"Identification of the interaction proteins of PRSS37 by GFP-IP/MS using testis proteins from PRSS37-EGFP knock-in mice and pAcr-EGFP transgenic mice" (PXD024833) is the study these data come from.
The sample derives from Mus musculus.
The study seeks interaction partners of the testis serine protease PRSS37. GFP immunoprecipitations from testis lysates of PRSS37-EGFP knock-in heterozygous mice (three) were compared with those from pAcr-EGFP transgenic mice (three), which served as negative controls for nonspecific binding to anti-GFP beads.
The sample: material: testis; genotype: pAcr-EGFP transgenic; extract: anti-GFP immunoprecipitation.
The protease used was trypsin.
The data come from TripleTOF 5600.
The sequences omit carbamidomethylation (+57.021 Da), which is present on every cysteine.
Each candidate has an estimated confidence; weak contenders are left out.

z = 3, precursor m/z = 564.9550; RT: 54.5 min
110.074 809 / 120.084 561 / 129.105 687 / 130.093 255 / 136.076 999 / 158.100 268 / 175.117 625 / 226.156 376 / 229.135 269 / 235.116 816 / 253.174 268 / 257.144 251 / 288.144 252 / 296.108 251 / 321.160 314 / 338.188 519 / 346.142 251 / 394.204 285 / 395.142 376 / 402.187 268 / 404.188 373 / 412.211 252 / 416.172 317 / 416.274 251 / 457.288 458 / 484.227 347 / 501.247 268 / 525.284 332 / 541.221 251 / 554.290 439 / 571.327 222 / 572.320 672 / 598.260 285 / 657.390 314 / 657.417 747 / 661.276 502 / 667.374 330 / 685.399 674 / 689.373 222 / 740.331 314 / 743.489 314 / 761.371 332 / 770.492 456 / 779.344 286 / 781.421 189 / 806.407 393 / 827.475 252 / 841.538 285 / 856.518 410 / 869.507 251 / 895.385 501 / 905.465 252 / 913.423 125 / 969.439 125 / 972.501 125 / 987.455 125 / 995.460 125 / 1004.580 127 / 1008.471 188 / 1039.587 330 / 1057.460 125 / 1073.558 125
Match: SRAGLSLLAYCYYR (prob. 0.99)
Modified residues: only the fixed ones; Calculated monoisotopic mass: 1691.8454 Da; Precursor mass error: -1.3 ppm; Bond coverage: 8 of 13; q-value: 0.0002; Order not shown by the fragments: S1-S6
Matched peaks: 136.076 imm Y, 175.117 y1+, 321.160 y2-NH3+, 338.188 y2+, 395.142 internal-AYC, 484.227 y3-NH3+, 501.247 y3+, 572.320 b6+, 661.276 y4+, 685.399 b7+, 869.507 b9+, 895.385 y6+, 1008.471 y7+